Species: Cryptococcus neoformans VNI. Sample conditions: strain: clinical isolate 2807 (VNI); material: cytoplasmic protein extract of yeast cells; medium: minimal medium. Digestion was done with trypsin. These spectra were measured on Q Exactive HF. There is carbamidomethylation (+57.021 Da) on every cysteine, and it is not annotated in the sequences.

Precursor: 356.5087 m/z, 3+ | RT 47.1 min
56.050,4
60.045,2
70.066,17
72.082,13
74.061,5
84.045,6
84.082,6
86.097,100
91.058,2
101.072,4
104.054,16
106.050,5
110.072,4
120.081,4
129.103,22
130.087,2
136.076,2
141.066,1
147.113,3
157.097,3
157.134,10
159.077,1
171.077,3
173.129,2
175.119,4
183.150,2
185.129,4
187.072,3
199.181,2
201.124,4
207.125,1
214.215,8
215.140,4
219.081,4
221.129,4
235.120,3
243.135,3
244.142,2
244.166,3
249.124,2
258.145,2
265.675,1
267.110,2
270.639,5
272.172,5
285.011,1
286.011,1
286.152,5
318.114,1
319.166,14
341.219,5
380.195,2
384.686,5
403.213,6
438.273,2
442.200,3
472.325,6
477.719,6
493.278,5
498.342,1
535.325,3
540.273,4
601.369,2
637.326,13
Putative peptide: LADMPHMPR (0.99)
Chemical formula: C45H74N14O12S2 | Calculated monoisotopic mass: 1066.5052 Da | Matched intensity: 58% | Backbone bonds with an ion: 8 of 8 | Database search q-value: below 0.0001 | Protein match: Succinate-semialdehyde dehydrogenase (CNAG_04467, J9VRT3) | Protein positions: 50-58 | Observed mass: 1066.504 Da | Order taken from the database: none
Ions assigned:
mz,ion
70.07,imm. P
86.10,imm. L/I
104.05,imm. M
110.07,imm. H
157.13,a_2
159.08,internal AD-28
175.12,y_1
185.13,b_2
187.07,internal AD
207.13,internal PH-28
235.12,internal PH
270.64,y_4^2
272.17,y_2
318.11,internal ADM
319.17,y_5^2
384.69,y_6^2
403.21,y_3
442.20,y_7^2
477.72,y_8^2
540.27,y_4
637.33,y_5